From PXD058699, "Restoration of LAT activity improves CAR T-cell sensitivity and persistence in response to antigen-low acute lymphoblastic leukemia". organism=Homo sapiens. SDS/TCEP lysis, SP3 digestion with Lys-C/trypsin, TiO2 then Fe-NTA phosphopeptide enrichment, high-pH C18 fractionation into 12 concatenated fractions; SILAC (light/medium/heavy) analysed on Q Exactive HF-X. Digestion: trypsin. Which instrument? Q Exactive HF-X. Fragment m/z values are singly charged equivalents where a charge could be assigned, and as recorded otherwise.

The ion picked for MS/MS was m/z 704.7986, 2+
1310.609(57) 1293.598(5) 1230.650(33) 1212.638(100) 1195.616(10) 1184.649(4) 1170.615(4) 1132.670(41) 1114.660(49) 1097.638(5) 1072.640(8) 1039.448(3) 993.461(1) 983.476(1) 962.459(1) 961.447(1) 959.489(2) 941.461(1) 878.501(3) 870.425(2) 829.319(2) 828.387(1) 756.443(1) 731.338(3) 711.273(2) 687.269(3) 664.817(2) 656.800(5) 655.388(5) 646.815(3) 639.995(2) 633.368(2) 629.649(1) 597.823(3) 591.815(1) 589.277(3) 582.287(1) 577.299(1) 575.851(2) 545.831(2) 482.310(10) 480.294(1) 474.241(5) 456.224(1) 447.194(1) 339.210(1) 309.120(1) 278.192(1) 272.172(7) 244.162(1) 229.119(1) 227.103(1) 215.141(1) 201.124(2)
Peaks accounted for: [(272.17, "y(2)"), (339.21, "b(3)-H3PO4"), (482.31, "y(4)"), (829.32, "b(6)-H3PO4"), (1039.45, "b(8)-H3PO4")]
Peptide: RS[Phospho]LS[Phospho]RS[Phospho]PLPR (75%); alternatively another sequence or form (25%)